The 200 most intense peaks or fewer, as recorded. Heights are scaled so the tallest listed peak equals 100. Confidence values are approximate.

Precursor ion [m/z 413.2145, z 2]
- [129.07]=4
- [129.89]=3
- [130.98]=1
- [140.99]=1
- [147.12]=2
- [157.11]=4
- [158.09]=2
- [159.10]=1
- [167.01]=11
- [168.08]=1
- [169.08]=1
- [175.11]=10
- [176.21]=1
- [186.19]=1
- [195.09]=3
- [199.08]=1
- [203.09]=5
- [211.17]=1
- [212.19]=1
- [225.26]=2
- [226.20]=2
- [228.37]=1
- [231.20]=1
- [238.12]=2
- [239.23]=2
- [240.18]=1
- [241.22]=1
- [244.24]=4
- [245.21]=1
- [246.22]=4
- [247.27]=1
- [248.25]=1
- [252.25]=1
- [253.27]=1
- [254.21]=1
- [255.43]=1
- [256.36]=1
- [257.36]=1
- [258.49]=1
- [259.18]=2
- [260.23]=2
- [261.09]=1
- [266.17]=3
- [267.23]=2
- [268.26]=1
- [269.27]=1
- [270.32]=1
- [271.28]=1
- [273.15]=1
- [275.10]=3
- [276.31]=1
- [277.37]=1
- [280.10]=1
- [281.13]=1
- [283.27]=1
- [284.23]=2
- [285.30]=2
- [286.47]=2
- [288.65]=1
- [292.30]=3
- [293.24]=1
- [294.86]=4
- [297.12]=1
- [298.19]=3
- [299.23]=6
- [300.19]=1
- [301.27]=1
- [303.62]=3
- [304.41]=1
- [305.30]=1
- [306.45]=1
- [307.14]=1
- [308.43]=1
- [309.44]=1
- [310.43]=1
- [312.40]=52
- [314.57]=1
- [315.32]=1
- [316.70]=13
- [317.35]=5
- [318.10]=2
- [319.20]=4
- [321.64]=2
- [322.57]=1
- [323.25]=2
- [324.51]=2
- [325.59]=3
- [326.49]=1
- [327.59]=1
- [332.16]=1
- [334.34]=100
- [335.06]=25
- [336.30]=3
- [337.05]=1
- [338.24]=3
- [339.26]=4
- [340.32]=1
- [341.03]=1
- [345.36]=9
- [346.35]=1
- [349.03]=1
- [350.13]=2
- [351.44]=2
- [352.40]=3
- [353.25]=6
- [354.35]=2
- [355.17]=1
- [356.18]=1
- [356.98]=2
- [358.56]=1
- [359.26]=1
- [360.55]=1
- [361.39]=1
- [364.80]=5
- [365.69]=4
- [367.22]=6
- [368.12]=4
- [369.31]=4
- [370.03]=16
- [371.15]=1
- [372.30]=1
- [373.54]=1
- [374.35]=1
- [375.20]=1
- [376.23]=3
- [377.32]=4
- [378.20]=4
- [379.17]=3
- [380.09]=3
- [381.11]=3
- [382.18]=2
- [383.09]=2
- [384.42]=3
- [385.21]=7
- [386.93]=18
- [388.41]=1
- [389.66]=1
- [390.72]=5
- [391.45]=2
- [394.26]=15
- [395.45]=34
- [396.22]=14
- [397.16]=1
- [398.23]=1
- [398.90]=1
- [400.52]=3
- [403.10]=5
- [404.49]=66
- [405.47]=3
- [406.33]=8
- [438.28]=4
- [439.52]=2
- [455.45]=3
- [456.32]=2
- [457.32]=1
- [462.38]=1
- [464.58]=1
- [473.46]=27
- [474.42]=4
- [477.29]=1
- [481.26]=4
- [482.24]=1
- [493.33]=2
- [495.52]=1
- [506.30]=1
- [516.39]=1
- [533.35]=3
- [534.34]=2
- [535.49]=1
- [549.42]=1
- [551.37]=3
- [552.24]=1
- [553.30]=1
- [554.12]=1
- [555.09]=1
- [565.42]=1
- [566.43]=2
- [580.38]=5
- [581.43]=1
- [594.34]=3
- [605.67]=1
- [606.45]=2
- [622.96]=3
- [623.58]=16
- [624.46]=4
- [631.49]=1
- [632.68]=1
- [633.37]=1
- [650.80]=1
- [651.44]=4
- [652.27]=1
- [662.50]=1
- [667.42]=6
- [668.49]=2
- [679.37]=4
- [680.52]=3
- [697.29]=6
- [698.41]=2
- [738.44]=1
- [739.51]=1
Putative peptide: SDGQYKK
Est. probability: 0.95
Close rivals: none found
Calculated monoisotopic mass: 824.4028 Da; Bonds covered: 4 of 6; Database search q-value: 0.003; Organism: Mus musculus; Residues the ladder does not order: S1-D2, Y5-K6
Annotated peaks: {"147.12": "y1", "175.11": "a2", "203.09": "b2", "260.23": "b3", "312.40": "y5++", "370.03": "b4-H2O or y6++", "404.49": "precursor-H2O++", "438.28": "y3", "623.58": "y5", "624.46": "y5 iso1", "679.37": "b6"}

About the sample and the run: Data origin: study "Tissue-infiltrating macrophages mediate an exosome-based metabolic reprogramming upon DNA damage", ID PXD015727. The specimen is from Mus musculus. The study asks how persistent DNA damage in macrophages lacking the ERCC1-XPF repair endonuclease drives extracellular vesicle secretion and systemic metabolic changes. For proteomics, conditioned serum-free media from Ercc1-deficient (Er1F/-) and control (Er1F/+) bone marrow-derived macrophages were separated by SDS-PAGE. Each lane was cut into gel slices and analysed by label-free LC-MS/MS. The sample was digested using trypsin. The mass spectrometer used for acquisition was LTQ Orbitrap. Expect fragment mass errors of up to 0.5 m/z.